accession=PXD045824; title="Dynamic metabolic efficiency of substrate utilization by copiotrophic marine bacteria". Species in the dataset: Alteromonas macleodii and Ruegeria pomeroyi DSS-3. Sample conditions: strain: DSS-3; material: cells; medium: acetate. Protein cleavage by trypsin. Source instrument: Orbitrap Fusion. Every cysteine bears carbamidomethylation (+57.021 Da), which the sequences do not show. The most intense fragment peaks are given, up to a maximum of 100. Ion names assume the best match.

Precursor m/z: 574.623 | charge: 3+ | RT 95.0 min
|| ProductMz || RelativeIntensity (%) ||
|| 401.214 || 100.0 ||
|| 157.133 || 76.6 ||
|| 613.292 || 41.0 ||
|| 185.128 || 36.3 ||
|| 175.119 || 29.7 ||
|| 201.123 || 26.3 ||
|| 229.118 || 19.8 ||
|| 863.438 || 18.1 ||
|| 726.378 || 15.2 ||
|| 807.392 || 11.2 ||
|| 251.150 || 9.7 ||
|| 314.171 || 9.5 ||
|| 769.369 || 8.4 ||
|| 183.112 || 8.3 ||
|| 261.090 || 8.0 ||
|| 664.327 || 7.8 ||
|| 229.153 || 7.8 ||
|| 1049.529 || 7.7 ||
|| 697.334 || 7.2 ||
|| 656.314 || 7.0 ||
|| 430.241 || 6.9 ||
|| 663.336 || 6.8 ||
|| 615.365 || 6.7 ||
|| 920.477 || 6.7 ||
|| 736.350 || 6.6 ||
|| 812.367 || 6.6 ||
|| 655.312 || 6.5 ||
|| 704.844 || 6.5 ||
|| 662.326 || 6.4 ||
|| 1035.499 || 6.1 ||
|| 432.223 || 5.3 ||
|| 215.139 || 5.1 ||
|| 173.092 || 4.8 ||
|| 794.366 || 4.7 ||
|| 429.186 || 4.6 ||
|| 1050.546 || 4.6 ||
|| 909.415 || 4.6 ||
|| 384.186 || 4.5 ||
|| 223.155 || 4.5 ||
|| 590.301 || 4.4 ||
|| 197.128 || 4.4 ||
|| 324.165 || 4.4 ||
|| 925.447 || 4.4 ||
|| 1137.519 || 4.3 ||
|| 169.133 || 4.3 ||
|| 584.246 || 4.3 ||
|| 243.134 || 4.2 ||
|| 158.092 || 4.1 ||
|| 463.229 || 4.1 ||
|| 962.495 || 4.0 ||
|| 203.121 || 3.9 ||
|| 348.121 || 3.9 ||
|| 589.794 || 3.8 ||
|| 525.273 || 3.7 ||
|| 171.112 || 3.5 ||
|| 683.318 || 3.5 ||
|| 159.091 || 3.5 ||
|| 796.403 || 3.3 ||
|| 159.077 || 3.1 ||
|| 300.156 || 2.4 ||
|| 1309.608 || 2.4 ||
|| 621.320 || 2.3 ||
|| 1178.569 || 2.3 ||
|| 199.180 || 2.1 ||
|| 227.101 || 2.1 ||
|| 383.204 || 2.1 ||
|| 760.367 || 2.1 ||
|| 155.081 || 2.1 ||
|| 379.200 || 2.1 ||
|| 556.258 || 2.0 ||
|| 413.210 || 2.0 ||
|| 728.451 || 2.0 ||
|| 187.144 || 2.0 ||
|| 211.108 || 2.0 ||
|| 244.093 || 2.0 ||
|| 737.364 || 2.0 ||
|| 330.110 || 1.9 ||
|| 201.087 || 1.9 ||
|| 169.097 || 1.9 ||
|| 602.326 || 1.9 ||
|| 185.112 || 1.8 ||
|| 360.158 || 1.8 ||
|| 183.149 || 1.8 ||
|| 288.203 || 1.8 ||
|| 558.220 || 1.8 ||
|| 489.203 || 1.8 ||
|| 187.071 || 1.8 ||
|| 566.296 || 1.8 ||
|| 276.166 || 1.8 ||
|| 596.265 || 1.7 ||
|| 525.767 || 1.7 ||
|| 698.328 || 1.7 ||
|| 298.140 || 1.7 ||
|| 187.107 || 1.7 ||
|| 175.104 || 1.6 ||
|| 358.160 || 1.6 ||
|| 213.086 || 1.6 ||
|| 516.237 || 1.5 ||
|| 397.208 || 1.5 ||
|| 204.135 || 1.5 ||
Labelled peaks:
175.119	y(1)+ +R
401.214	y(3)+ +PE
516.237	y(4)+ +D
613.292	y(5)+ +P
726.378	y(6)+ +L
863.438	y(7)+ +H
432.223	y(7)++
962.495	y(8)+ +V
1049.529	y(9)+ +S
525.273	y(9)++
1178.569	y(10)+ +E
589.794	y(10)++
1309.608	y(11)+ +M
655.312	y(11)++
704.844	y(12)++ +V
769.369	y(13)++ +E
185.128	b(2)+ +AI
314.171	b(3)+ +E
760.367	b(7)+
158.092	y(1)-NH3+
383.204	y(3)-H2O+
384.186	y(3)-NH3+
596.265	y(5)-NH3+
298.140	y(5)-H2O++
157.133	a(2)+
169.097	int SV-H2O
187.107	int SV
213.086	int PD
215.139	int IE-CO
223.155	int HL-CO
227.101	int PE
243.134	int IE
251.150	int HL
261.090	int ME
324.165	int SVH
330.110	int MES-H2O
348.121	int MES
360.158	int EVM
463.229	int HLPD
489.203	int EVME
590.301	y(10)++ iso1
Plausible peptides:
- AIEVMESVHLPDPER | near certain
PTMs: none
Formula: C74H120N20O25S
Matched intensity: 63%
Backbone bonds with an ion: 12 of 14
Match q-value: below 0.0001
Residues whose order the peaks leave open: A1-I2, P13-E14
Likely also present: IDIADLEMTK/2 at m/z 574.80, with b(2)+ 229.118, y(3)+ 379.200, y(6)+ 736.350, y(7)+ 807.392, y(8)+ 920.477, y(9)+ 1035.499